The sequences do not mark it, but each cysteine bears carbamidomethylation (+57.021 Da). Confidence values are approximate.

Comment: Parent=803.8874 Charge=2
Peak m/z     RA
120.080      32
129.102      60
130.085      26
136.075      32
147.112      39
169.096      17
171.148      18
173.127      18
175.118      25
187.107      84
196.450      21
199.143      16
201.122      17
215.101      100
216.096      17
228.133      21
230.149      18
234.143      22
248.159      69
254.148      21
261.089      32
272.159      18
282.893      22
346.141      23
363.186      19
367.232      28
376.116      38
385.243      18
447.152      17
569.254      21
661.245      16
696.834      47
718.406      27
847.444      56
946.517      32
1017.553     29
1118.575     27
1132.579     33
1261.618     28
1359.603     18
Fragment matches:
147.112 y1 +K
248.159 y2 +T
363.186 y3 +D
718.406 y6 +NKL
847.444 y7 +E
946.517 y8 +V
1017.553 y9 +A
1132.579 y10 +D
1261.618 y11 +E
696.834 y12++ +M
215.101 b2 +DV
346.141 b3 +M
661.245 b6 +EDA
1359.603 b12
129.102 y1-H2O
130.085 y1-NH3
230.149 y2-H2O
187.107 a2
261.089 int ME
376.116 int MED
447.152 int MEDA
Possible identities:
1) DVMEDAVENKLDTK [99%]
Formula: C66H111N17O27S | Calculated mass: 1605.7556 Da | Precursor error: +2.9 ppm | Share of listed intensity explained: 66% | Cleavages seen: 10 of 13 | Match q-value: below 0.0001 | From protein: Syntaxin binding protein 3 (STXBP3, A0A671TQL4) | Residues the ladder does not order: D1-V2, N9-L11

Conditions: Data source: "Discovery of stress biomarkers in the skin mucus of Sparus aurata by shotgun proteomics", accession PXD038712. The sample was obtained from Sparus aurata. The sample was digested using trypsin. The mass spectrometer used for acquisition was Q Exactive.